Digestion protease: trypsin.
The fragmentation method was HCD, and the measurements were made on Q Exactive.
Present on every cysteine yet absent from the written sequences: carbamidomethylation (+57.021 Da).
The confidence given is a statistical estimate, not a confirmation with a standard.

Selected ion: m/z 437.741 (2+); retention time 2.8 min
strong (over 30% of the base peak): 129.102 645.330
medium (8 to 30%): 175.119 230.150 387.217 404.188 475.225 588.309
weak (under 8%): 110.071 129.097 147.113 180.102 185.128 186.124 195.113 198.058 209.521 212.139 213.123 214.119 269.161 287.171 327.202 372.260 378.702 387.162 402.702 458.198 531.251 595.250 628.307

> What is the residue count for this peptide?
Its length is 9 residues.

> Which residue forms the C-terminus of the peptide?
Arginine (R).

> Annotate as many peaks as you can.
175.12 -> y1, 404.19 -> y4, 475.23 -> y5, 588.31 -> y6, 645.33 -> y7, 387.22 -> y8++, 230.15 -> b2, 287.17 -> b3, 387.16 -> y4-NH3, 458.20 -> y5-NH3, 628.31 -> y7-NH3, 378.70 -> y8-NH3++, 212.14 -> b2-H2O, 213.12 -> b2-NH3, 269.16 -> b3-H2O, 185.13 -> internal-LA, 186.12 -> internal-KG

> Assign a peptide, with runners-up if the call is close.
TKGLAGGDR [0.99]

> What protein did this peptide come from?
Microtubule-associated protein 1S (MAP1S, Q66K74), residues 886 to 894.

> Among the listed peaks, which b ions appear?
b2 and b3.